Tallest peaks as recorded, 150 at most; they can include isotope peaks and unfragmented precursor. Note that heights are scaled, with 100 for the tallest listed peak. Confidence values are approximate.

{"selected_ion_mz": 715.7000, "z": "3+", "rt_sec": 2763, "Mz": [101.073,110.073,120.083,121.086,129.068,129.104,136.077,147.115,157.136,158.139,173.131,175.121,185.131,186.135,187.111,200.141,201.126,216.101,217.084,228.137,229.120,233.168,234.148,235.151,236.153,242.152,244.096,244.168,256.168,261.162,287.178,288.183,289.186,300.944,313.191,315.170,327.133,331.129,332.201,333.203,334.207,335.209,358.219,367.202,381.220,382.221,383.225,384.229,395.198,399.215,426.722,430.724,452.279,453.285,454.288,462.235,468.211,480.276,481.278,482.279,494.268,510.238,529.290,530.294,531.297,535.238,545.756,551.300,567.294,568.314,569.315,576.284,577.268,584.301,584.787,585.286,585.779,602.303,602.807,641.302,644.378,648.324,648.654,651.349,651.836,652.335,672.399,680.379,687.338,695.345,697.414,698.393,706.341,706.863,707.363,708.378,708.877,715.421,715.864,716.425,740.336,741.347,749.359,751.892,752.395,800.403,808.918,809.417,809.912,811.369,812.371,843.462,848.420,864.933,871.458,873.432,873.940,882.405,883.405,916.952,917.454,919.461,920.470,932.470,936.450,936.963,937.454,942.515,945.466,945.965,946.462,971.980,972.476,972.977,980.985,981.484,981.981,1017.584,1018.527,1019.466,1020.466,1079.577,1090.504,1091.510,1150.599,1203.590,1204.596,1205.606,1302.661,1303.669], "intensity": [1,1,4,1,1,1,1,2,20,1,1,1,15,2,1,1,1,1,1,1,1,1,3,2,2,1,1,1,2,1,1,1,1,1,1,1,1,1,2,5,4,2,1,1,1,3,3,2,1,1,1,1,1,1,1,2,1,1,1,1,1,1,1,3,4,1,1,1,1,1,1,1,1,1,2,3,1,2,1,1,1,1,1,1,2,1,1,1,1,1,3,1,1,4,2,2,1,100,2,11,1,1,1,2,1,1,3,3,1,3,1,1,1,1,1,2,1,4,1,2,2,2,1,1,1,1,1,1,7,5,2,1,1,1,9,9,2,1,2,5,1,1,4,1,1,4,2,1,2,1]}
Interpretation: ALAGSENSLVLAHAAYDETGR (near certain)
PTMs: none
Monoisotopic mass: 2144.0498 Da
Cleavages seen: 17 of 20
Organism: Leuconostoc gelidum
Neutral mass: 2144.078 Da
Labelled peaks: 101.07 = int(AG-CO), 110.07 = immonium H, 129.07 = int(AG), 136.08 = immonium Y, 157.14 = a2, 158.14 = a2 M+1, 173.13 = int(SL-CO), 175.12 = y1, 185.13 = b2, 186.14 = b2 M+1, 201.13 = int(SL), 216.10 = int(AGS), 217.08 = int(SE), 242.15 = int(LAG), 244.10 = int(EN), 256.17 = b3, 313.19 = b4, 315.17 = int(NSL), 331.13 = int(SEN), 462.24 = y4, 510.24 = y9++, 545.76 = y10++, 577.27 = y5, 602.30 = y11++, 602.81 = y11++ M+1, 651.84 = y12++, 652.34 = y12++ M+1, 708.38 = y13++, 708.88 = y13++ M+1, 740.34 = y6, 751.89 = y14++, 752.40 = y14++ M+1, 800.40 = y15-NH3++, 808.92 = y15++, 809.42 = y15++ M+1, 809.91 = y15++ M+2, 811.37 = y7, 812.37 = y7 M+1, 864.93 = y16-NH3++, 873.43 = y16++, 873.94 = y16++ M+1, 882.41 = y8, 883.41 = y8 M+1, 916.95 = y17++, 917.45 = y17++ M+1, 945.47 = y18++, 945.97 = y18++ M+1, 946.46 = y18++ M+2, 971.98 = y19-H2O++, 972.48 = y19-NH3++, 972.98 = y19-NH3++ M+1, 980.99 = y19++, 981.48 = y19++ M+1, 981.98 = y19++ M+2, 1019.47 = y9, 1020.47 = y9 M+1, 1090.50 = y10, 1091.51 = y10 M+1, 1203.59 = y11, 1204.60 = y11 M+1, 1205.61 = y11 M+2, 1302.66 = y12, 1303.67 = y12 M+1

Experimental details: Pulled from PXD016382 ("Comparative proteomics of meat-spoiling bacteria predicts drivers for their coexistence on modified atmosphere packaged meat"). Conditions of this sample: material: bacterial cells; medium: meat simulation medium; time: exponential growth phase. The protein sample was treated with trypsin for digestion. Data were collected with HCD fragmentation on Q Exactive HF-X.